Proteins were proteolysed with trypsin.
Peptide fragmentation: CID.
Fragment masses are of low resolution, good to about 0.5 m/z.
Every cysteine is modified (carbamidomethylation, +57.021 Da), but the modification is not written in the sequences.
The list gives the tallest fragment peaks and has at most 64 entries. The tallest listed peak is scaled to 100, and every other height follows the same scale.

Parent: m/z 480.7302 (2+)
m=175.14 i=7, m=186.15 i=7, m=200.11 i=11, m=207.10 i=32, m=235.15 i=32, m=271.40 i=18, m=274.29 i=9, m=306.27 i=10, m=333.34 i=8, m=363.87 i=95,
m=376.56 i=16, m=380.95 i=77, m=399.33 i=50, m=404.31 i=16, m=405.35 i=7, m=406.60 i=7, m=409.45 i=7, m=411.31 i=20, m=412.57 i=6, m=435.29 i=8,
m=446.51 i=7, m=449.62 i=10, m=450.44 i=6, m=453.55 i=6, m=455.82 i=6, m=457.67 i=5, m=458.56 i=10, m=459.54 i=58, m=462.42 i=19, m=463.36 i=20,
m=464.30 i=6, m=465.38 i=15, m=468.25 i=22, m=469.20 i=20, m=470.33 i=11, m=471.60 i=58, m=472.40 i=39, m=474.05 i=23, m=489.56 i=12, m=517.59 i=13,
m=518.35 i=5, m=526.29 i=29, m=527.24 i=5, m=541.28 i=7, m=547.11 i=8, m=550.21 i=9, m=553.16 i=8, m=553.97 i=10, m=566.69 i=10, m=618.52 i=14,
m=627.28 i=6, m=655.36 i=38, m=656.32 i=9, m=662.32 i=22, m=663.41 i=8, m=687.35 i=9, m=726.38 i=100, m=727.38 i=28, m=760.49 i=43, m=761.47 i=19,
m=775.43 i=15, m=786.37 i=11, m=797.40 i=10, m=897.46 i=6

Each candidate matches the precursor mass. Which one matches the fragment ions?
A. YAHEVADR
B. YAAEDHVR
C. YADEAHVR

YAAEDHVR (B). Matched b and y ion counts: 7 for A, 15 for B and 12 for C.

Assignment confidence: 99%
Fragment ions: y1 at 175.14, a2 at 207.10, b2 at 235.15, y2 at 274.29, b3 at 306.27, y6++ at 363.87, y7++ at 399.33, y3 at 411.31, b4 at 435.29, prec-H2O++ at 471.60, y4 at 526.29, y4 isotope at 527.24, b5 at 550.21, y5 at 655.36, y5 isotope at 656.32, b6 at 687.35, y6 at 726.38, y6 isotope at 727.38, b7 at 786.37, y7 at 797.40